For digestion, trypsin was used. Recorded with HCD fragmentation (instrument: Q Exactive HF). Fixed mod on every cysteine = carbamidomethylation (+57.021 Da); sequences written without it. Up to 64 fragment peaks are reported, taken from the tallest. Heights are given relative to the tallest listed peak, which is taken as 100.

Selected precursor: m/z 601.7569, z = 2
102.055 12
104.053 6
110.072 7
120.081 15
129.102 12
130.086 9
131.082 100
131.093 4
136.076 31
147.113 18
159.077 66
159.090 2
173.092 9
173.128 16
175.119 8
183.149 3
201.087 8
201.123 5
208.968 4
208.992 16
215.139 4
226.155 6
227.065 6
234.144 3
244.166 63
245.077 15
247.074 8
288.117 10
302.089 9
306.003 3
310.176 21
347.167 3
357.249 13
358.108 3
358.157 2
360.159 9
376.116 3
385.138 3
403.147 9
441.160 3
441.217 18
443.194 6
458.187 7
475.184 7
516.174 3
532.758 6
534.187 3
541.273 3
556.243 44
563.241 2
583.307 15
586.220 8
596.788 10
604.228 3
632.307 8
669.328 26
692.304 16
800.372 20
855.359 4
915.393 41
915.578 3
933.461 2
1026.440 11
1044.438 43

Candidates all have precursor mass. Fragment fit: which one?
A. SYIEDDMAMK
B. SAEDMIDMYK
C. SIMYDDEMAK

B
The matched b and y ions number 1 for A, 12 for B and 2 for C.

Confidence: confident, 99%
Peak identities: a2 131.08, b2 159.08, y4 556.24, y8 1044.44, y7 915.39, Imm-Y 136.08, y5 669.33, y2 310.18, y6 800.37, y1 147.11, y3 441.22, int. ED 245.08, Imm-E 102.06, y1-H2O 129.10, b3 288.12, int. DMI 360.16, b4 403.15, y1-NH3 130.09, int. AE-CO 173.09, int. DM 247.07, int. AE 201.09, int. DMID 475.18, Imm-M 104.05, int. ED-H2O 227.07, int. EDM 376.12, b5-H2O 516.17, b4-H2O 385.14, int. EDM-H2O 358.11, b5 534.19